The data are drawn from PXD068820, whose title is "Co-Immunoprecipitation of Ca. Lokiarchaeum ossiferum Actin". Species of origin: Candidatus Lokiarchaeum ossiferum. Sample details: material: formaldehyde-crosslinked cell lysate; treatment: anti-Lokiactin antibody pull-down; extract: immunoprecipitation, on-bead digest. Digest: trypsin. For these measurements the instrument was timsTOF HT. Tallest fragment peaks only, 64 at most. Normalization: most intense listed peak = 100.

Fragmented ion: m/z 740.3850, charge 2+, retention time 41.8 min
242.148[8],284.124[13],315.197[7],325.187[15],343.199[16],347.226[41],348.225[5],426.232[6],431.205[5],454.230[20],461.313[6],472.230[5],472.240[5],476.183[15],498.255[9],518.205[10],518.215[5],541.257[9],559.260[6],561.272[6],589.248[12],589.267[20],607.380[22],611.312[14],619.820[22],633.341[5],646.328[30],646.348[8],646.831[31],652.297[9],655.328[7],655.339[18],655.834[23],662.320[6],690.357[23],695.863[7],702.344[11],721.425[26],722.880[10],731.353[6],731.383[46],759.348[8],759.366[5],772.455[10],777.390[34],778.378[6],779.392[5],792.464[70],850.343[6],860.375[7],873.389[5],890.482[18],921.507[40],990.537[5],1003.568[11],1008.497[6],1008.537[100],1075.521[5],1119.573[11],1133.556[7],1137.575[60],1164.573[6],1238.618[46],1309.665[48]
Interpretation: AVATESEANFISIK
Estimated confidence: high
Could also be: none found
PTMs: none; Elemental formula: C65H106N16O23; Monoisotopic mass: 1478.7617 Da; Mass error: -4.2 ppm; Bond coverage: 9 of 13; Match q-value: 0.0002; Protein match: VCP-like ATPase (NEF87_004010, A0ABY6HW16); Residues the ladder does not order: A1-V2, F10-I11, S12-K14
Ion assignments:
  347.226 y3
  607.380 y5
  721.425 y6
  792.464 y7
  921.507 y8
  1008.537 y9
  1137.575 y10
  1238.618 y11
  619.820 y11²⁺
  1309.665 y12
  655.339 y12²⁺
  242.148 b3
  343.199 b4
  472.240 b5
  759.348 b8
  873.389 b9
  1133.556 b11
  990.537 y9-H2O
  1119.573 y10-H2O
  611.312 y11-NH3²⁺
  646.328 y12-H2O²⁺
  646.831 y12-NH3²⁺
  695.863 y13-H2O²⁺
  325.187 b4-H2O
  454.230 b5-H2O
  541.257 b6-H2O
  731.353 a8
  731.383 parent-H2O²⁺